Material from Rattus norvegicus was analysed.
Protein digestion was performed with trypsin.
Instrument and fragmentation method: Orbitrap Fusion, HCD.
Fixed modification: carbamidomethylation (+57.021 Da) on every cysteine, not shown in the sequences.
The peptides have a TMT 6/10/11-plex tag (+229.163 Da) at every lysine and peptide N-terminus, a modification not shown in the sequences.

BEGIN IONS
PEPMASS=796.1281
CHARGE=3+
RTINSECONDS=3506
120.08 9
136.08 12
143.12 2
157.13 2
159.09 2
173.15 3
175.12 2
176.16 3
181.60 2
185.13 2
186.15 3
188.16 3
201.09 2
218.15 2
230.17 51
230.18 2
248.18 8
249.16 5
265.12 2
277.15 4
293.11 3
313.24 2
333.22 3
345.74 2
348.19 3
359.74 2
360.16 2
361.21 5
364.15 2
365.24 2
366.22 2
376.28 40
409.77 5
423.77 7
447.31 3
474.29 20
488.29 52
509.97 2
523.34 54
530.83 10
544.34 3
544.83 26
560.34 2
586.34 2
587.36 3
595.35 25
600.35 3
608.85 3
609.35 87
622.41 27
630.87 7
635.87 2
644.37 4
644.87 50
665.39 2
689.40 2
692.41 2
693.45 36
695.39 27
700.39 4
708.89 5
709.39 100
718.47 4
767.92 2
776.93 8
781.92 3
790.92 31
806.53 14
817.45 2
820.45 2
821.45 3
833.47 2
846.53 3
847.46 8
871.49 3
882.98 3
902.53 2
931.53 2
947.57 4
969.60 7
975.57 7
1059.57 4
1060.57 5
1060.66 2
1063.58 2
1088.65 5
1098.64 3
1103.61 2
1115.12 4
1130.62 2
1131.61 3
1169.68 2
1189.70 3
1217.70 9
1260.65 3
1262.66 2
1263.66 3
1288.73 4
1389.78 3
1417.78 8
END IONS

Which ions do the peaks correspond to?
120.08 = imm(F), 136.08 = imm(Y), 157.13 = LA-CO internal, 185.13 = LA internal, 201.09 = EA internal, 230.17 = tag ion, 249.16 = YL-CO internal, 265.12 = EY-CO internal, 277.15 = YL internal, 293.11 = EY internal, 333.22 = a1+, 348.19 = YLA internal, 359.74 = b2++, 361.21 = b1+, 364.15 = AEY internal, 376.28 = y1+, 423.77 = b3++, 488.29 = b4++, 523.34 = y2+, 544.83 = b5++, 600.35 = b6-H2O++, 609.35 = b6++, 622.41 = y3+, 635.87 = b7-H2O++, 644.87 = b7++, 693.45 = y4+, 700.39 = b8-H2O++, 709.39 = b8++, 718.47 = b2+, 781.92 = b9-H2O++, 790.92 = b9++, 806.53 = y5+, 846.53 = b3+, 847.46 = b10++, 882.98 = b11++, 947.57 = a4+, 969.60 = y6+, 975.57 = b4+, 1060.66 = a5+, 1088.65 = b5+, 1098.64 = y7+, 1169.68 = y8+, 1189.70 = a6+, 1217.70 = b6+, 1288.73 = b7+, 1389.78 = a8+, 1417.78 = b8+

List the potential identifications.
MKQELEAEYLAVFK
How sure: high, 99%
Not ruled out: nothing close

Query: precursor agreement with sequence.
The expected m/z is 796.1268, making the error +1.6 ppm.

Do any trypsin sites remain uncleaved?
Yes, 1: after K2.